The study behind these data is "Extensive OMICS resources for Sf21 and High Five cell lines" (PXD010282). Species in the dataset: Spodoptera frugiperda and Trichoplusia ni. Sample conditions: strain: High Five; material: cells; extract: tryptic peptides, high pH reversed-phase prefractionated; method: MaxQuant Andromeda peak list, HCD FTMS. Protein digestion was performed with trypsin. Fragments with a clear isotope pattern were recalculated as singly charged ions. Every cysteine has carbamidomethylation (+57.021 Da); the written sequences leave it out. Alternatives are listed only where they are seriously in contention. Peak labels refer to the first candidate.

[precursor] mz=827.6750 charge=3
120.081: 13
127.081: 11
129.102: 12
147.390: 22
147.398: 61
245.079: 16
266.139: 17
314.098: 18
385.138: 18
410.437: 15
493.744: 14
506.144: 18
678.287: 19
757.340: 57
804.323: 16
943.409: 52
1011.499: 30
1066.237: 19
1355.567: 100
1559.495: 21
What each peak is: y6 = 757.340 | y8 = 943.409 | y11 = 1355.567 | y11^2 = 678.287 | b3-H2O = 314.098 | b4-H2O = 385.138 | F immonium = 120.081
Candidate peptides:
1) ESDAMFSADTAPEWADGEVCHR [toss-up, 60%]
Neutral mass: 2480.003 Da